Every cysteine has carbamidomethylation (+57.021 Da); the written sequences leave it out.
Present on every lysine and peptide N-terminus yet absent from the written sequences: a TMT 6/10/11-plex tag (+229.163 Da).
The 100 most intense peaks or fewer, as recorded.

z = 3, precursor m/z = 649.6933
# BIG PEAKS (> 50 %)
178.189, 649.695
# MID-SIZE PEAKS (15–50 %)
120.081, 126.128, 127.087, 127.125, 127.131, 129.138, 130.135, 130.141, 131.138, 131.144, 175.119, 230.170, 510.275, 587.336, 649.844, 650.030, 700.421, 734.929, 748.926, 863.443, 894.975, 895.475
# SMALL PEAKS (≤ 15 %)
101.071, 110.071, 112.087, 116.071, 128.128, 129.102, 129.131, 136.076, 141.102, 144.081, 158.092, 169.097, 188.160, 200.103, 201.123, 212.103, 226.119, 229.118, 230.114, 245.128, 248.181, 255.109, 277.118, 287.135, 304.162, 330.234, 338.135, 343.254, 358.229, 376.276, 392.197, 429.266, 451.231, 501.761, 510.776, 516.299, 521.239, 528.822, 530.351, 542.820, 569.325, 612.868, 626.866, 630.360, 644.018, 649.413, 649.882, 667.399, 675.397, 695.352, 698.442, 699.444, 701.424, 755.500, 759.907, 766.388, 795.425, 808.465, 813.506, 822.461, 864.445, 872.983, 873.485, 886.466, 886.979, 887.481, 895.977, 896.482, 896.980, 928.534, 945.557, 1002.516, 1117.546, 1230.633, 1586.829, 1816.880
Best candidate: QASALIDRPAPFFER
Assignment confidence: almost certain
Not ruled out: none in contention
Precursor error: +0.2 ppm | Cleavages seen: 14 of 14 | Protein's organism: Homo sapiens | Measured neutral mass: 1946.058 Da | Stretches of unproven order: none
Marked peaks:
101.07 → Imm-Q
112.09 → Imm-R-NH3
120.08 → Imm-F
126.13 → reporter
127.13 → reporter
127.13 → reporter
128.13 → reporter
129.13 → reporter
129.14 → reporter
130.14 → reporter
130.14 → reporter
131.14 → reporter
131.14 → reporter
141.10 → internal PA-CO
158.09 → y1-NH3
169.10 → internal PA
175.12 → y1
201.12 → internal ID-CO
212.10 → internal ASA-H2O
226.12 → y3++
229.12 → internal ID
230.11 → internal ASA
230.17 → intact tag
245.13 → internal PF
277.12 → internal FE
287.14 → y2-NH3
304.16 → y2
330.23 → a1
358.23 → b1
392.20 → internal PFF
429.27 → b2
451.23 → y3
501.76 → y8-NH3++
510.28 → y8++
510.78 → y8++ isotope
516.30 → b3
521.24 → internal PFFE
542.82 → b8++
569.33 → b4-H2O
587.34 → b4
626.87 → b10++
644.02 → p-NH3+++
649.70 → p+++
650.03 → p+++ isotope
675.40 → b11++
695.35 → y5
700.42 → b5
701.42 → b5 isotope
748.93 → b12++
759.91 → y13++
766.39 → y6
795.43 → y14++
813.51 → b6
822.46 → b13++
863.44 → y7
864.45 → y7 isotope
886.98 → b14++
887.48 → b14++ isotope
928.53 → b7
1002.52 → y8-NH3
1117.55 → y9-NH3
1230.63 → y10-NH3

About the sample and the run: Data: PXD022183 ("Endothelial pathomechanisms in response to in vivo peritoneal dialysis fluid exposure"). This sample is of Homo sapiens origin. Cleavage enzyme: trypsin. Acquisition: HCD on Q Exactive.